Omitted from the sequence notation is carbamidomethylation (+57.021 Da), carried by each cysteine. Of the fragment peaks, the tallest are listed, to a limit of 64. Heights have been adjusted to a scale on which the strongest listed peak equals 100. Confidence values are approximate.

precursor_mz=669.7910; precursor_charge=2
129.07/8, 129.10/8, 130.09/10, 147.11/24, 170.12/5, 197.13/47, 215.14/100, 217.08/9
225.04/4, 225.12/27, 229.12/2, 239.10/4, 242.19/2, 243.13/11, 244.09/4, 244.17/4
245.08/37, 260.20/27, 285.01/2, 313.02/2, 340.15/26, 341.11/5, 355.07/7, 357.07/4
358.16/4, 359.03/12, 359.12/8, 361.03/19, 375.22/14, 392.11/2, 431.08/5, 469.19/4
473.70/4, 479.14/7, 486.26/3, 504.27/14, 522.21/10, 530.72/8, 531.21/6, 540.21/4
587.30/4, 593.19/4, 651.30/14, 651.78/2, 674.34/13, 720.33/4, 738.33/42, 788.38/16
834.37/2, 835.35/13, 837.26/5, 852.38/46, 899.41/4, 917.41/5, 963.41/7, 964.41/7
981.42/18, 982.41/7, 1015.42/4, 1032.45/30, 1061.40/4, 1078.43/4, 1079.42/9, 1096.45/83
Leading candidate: EIDENSM[+15.9949]EDIK (firm)
Modifications: oxidation on M7; Molecular formula: C53H87N13O25S; Monoisotopic mass: 1337.5657 Da; Error: +1.3 ppm; Explained intensity: 79%; Source protein: Chloride intracellular channel protein 4 (CLIC4, Q9Y696); Location: 162-172; Protein's organism: Homo sapiens; Order taken from the database: E1-I2
Annotated peaks:
129.07/8 ?, 129.10/8 y1-H2O, 130.09/10 y1-NH3, 147.11/24 y1, 170.12/5 ?, 197.13/47 ?, 215.14/100 a2, 217.08/9 int(DE-CO)
225.04/4 ?, 225.12/27 b2-H2O, 229.12/2 int(ID), 239.10/4 ?, 242.19/2 y2-H2O, 243.13/11 b2, 244.09/4 int(EN), 244.17/4 ?
245.08/37 int(DE), 260.20/27 y2, 285.01/2 ?, 313.02/2 ?, 340.15/26 b3-H2O, 341.11/5 int(DEN-H2O), 355.07/7 ?, 357.07/4 ?
358.16/4 b3, 359.03/12 ?, 359.12/8 int(DEN), 361.03/19 ?, 375.22/14 y3, 392.11/2 int(M[+15.9949]ED), 431.08/5 ?, 469.19/4 b4-H2O
473.70/4 ?, 479.14/7 int(SM[+15.9949]ED), 486.26/3 y4-H2O, 504.27/14 y4, 522.21/10 ?, 530.72/8 ?, 531.21/6 ?, 540.21/4 y9-NH3++
587.30/4 y5-CH4SO, 593.19/4 ?, 651.30/14 y5, 651.78/2 ?, 674.34/13 y6-CH4SO, 720.33/4 y6-H2O, 738.33/42 y6, 788.38/16 y7-CH4SO
834.37/2 y7-H2O, 835.35/13 y7-NH3, 837.26/5 ?, 852.38/46 y7, 899.41/4 ?, 917.41/5 y8-CH4SO, 963.41/7 y8-H2O, 964.41/7 y8-H2O iso1
981.42/18 y8, 982.41/7 ?, 1015.42/4 ?, 1032.45/30 y9-CH4SO, 1061.40/4 ?, 1078.43/4 y9-H2O, 1079.42/9 y9-NH3, 1096.45/83 y9

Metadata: Taxon: Homo sapiens. For these spectra the fragmentation method was HCD.